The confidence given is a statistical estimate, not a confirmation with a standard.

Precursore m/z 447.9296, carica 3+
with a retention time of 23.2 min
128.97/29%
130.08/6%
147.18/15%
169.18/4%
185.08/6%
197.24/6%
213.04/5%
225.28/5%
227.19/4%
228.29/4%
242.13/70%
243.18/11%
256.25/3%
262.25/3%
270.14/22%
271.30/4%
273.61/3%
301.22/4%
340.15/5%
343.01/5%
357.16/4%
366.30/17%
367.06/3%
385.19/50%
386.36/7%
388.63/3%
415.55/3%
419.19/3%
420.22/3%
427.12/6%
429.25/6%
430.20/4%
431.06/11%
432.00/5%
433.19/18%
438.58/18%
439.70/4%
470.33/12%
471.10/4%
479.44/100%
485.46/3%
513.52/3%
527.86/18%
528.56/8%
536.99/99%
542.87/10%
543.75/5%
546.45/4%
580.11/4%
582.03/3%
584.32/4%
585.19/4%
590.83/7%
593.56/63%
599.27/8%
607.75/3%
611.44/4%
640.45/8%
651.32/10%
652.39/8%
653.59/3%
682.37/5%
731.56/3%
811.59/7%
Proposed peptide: [Carbamidomethyl]-VLDPEGKGTIKK
Conf.: 70%
Next best: none
Labelled peaks:
* 147.18 = y1
* 546.45 = y5
* 731.56 = y7
* 366.30 = y7(2+)
* 431.06 = y8(2+)
* 479.44 = y9(2+)
* 536.99 = y10(2+)
* 593.56 = y11(2+)
* 270.14 = b2
* 385.19 = b3
* 470.33 = y9-18(2+)
* 527.86 = y10-18(2+)
* 242.13 = a2
* 128.97 = a1 or y1-18
* 386.36 = b3 isotope

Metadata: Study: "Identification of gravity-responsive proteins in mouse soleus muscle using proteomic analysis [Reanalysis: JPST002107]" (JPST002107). Taxon: Mus musculus. enzyme=trypsin. The fragmentation method was CID, and the measurements were made on LTQ Orbitrap Elite. Fragments were measured at unit resolution, so match them within 0.5 m/z.